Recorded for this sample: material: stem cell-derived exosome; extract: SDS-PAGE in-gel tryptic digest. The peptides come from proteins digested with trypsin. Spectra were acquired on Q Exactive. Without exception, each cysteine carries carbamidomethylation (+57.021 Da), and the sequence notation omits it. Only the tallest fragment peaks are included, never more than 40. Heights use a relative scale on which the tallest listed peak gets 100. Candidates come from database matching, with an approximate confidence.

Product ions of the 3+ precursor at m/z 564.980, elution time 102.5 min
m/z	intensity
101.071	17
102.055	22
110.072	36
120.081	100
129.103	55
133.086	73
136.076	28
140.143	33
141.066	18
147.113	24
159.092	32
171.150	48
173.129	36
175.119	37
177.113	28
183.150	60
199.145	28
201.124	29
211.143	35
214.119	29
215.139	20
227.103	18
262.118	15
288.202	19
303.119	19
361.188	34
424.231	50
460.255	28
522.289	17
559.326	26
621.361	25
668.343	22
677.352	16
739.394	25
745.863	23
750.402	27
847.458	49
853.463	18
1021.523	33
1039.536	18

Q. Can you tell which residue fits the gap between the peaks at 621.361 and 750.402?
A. The spacing comes out at 129.041. That corresponds to glutamate (E), residue mass 129.043.

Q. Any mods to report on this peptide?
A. Yes, list deamidation on N12.

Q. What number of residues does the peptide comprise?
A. Its length is 15 residues.

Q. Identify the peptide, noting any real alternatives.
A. VVVNFISSPEVN(deam)FLK
Confidence: probable
Also possible: none

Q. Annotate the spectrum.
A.
y1	147.113
y4	522.289
y5	621.361
y6	750.402
y7	847.458
y7^2	424.231
y9	1021.523
b2	199.145
b5	559.326
y1-18	129.103
y13-17^2	739.394
a2	171.150
internal VNF	361.188
internal VVNF	460.255
E immonium	102.055
F immonium	120.081

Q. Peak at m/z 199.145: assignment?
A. The peak at m/z 199.145 is b2: the first 2 residues (VV), charge 1+.

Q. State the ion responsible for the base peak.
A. m/z 120.081 corresponds to F immonium, i.e. the immonium ion of phenylalanine.

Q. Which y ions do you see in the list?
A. y1, y4, y5, y6, y7 and y9.